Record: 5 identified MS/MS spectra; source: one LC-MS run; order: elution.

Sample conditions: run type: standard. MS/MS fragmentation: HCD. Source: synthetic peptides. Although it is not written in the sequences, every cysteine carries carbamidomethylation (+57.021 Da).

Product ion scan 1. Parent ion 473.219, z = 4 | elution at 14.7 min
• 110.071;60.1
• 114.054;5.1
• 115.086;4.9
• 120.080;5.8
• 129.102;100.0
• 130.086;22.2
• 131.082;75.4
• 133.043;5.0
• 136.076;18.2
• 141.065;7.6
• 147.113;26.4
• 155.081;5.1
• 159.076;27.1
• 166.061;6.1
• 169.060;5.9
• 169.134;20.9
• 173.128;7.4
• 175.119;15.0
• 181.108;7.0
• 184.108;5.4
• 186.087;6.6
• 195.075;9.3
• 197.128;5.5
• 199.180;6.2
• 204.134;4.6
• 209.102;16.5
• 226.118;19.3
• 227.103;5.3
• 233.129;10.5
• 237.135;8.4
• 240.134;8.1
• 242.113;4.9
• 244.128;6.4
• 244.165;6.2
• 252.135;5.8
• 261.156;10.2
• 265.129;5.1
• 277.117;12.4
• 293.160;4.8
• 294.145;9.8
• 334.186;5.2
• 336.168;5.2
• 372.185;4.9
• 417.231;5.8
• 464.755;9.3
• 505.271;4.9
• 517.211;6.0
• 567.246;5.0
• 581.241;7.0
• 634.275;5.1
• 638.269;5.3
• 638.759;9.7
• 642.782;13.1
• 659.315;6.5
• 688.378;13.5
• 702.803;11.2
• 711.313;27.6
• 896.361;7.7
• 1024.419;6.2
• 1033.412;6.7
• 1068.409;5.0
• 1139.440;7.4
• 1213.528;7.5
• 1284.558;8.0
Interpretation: SANPVHACYRESEQNK (confidence 0.90)
Peak labels:
y1: 147.113
y2: 261.156
y2++: 131.082
y9: 1213.528
y10: 1284.558
y10++: 642.782
y11++: 711.313
b2: 159.076
y1-H2O: 129.102
y1-NH3: 130.086
y2-NH3: 244.128
y3-NH3: 372.185
y5-H2O++: 294.145
y11-NH3++: 702.803
b2-H2O: 141.065
internal PV-CO: 169.134
internal HA-CO: 181.108
internal AN: 186.087
internal PV: 197.128
internal HA: 209.102
internal VH: 237.135
internal PVH: 334.186
imm(H): 110.071
imm(C(cam)): 133.043
imm(Y): 136.076

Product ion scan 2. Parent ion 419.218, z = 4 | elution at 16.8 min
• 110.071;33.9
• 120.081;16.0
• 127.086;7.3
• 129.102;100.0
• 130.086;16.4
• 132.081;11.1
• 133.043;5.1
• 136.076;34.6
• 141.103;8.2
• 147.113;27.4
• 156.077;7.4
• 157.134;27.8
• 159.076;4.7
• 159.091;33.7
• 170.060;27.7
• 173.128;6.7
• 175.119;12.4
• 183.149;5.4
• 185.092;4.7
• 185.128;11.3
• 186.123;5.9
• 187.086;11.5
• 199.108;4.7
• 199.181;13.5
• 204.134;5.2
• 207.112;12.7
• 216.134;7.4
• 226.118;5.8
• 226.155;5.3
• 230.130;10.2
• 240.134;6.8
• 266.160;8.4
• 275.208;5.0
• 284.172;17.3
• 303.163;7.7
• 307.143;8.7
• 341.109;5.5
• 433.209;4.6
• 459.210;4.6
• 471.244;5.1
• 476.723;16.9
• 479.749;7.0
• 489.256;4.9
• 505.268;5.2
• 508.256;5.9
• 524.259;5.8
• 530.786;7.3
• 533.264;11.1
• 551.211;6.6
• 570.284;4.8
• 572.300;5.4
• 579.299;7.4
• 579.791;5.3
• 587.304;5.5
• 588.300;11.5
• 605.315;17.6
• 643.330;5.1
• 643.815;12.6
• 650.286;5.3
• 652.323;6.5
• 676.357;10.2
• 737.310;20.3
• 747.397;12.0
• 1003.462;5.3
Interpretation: LAWQDGGAKAAPSHHK (confidence 0.99)
Peak labels:
y1: 147.113
y2: 284.172
y4: 508.256
y5: 605.315
y5++: 303.163
y6: 676.357
y6+++: 226.118
y7: 747.397
y11++: 530.786
y12++: 588.300
y13++: 652.323
b2: 185.128
y1-H2O: 129.102
y1-NH3: 130.086
y2-H2O: 266.160
y5-H2O: 587.304
y12-H2O++: 579.299
y12-NH3++: 579.791
y13-H2O++: 643.330
y13-NH3++: 643.815
a2: 157.134
internal AAP: 240.134
internal PSHH: 459.210
imm(H): 110.071
imm(W): 159.091

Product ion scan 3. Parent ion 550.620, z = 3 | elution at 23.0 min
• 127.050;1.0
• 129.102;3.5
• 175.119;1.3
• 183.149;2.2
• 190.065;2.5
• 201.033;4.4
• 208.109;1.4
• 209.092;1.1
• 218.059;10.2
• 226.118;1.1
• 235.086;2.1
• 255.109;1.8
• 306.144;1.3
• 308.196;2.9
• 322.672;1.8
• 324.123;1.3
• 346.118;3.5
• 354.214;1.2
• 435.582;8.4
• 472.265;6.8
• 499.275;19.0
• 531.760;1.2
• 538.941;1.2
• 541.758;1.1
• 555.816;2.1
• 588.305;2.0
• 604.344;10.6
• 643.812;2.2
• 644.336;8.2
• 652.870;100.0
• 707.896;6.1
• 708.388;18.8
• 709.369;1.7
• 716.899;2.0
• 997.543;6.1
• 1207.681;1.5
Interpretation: GCQPPLPGAKPGVSER (confidence 0.90)
Peak labels:
y1: 175.119
y6: 644.336
y6++: 322.672
y10: 997.543
y10++: 499.275
y11++: 555.816
y12: 1207.681
y12++: 604.344
y13++: 652.870
y13+++: 435.582
y14++: 716.899
b2: 218.059
b3: 346.118
y14-H2O++: 707.896
y14-NH3++: 708.388
a2: 190.065
internal QP: 226.118
internal PPL: 308.196
internal PGAK: 354.214

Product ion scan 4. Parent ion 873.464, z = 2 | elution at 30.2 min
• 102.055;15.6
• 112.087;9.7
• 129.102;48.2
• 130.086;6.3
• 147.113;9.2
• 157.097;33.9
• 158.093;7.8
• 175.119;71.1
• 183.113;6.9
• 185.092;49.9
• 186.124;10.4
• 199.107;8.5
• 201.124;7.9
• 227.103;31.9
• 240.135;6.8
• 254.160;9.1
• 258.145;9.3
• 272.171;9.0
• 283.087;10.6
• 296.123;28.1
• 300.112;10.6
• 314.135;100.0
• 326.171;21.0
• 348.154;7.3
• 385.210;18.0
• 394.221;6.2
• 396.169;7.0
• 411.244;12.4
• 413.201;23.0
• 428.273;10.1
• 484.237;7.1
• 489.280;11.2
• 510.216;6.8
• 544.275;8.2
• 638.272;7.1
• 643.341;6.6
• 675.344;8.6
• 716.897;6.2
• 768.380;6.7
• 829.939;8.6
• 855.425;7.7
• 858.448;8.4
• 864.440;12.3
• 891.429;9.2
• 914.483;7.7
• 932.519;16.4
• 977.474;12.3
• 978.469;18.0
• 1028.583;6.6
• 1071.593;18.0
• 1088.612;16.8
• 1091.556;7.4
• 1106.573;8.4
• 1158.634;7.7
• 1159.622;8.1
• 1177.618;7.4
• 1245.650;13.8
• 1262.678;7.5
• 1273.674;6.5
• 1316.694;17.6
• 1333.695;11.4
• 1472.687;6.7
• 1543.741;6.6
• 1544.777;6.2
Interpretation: SPEVASSPSYLTVPRR (confidence 0.99)
Peak labels:
y1: 175.119
y3: 428.273
y9: 1088.612
y11: 1262.678
y13++: 716.897
y15++: 829.939
b2: 185.092
b3: 314.135
b4: 413.201
b5: 484.237
y1-NH3: 158.093
y3-NH3: 411.244
y9-NH3: 1071.593
y10-NH3: 1158.634
y11-NH3: 1245.650
y12-NH3: 1316.694
y14-NH3: 1544.777
b3-H2O: 296.123
a2: 157.097
internal TV-H2O: 183.113
internal PE-CO: 199.107
internal TV: 201.124
internal PE: 227.103
internal VAS-H2O: 240.135
internal PR: 254.160
internal VAS: 258.145
internal PEV: 326.171
internal PSY: 348.154
imm(E): 102.055
imm(R-NH3): 112.087

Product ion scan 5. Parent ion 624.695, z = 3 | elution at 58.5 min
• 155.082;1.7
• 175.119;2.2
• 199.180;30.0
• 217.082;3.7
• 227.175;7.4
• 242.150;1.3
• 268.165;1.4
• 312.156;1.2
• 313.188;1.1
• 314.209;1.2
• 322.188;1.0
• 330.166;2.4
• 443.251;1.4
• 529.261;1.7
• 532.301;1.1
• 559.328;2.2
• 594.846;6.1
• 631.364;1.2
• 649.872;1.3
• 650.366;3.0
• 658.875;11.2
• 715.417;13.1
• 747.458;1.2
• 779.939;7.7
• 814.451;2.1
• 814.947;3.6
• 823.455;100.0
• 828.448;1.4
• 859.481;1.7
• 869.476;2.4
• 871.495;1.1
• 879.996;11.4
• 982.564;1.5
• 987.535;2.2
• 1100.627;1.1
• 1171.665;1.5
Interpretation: IISEIQALQEVVARFR (confidence 0.99)
Peak labels:
y1: 175.119
y2: 322.188
y6: 747.458
y9++: 559.328
y10++: 594.846
y11++: 658.875
y12++: 715.417
y13++: 779.939
y14++: 823.455
y15++: 879.996
b2: 227.175
b3: 314.209
b4: 443.251
y4-NH3: 532.301
y5-NH3: 631.364
y7-NH3: 859.481
y8-NH3: 987.535
y9-NH3: 1100.627
y10-NH3: 1171.665
y11-H2O++: 649.872
y11-NH3++: 650.366
y14-H2O++: 814.451
y14-NH3++: 814.947
a2: 199.180
internal SE: 217.082
internal IQ: 242.150
internal ISE-H2O: 312.156
internal IQA: 313.188
internal ISE: 330.166